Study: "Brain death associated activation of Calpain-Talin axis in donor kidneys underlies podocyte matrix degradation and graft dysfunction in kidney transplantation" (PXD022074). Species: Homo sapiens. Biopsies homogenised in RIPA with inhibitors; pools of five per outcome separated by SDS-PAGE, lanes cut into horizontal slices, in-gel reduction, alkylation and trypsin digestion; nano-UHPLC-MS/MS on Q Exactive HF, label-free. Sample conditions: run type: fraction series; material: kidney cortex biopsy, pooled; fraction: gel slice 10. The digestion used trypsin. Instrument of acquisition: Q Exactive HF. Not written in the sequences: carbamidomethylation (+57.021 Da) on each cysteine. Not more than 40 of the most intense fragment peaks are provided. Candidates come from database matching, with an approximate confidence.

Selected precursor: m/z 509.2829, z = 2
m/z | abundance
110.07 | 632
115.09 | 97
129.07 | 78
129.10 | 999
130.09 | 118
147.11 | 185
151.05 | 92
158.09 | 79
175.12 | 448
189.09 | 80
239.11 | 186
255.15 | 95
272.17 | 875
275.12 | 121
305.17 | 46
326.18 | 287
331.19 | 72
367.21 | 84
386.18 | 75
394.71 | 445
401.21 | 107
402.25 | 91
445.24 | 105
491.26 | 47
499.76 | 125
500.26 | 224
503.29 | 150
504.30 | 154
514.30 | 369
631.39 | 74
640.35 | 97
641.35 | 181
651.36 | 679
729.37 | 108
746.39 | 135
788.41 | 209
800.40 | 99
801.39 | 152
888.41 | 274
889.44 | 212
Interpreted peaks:
y1 +R	175.12
y2 +P	272.17
y3 +E	401.21
y4 +I	514.30
y5 +H	651.36
y5++	326.18
y6 +H	788.41
y6++	394.71
y7++ +T	445.24
b3 +KTH	367.21
b6 +HIE	746.39
y1-NH3	158.09
y2-NH3	255.15
b6-NH3	729.37
int(TH)	239.11
int(HH)	275.12
immonium H	110.07
Match: KTHHIEPR
Assignment confidence: 0.99
Precursor mass error: -0.3 ppm
Intensity explained: 57%
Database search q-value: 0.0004
Protein match: Peroxisomal bifunctional enzyme (EHHADH, Q08426)
Protein's organism: Homo sapiens
Precursor neutral mass: 1016.551 Da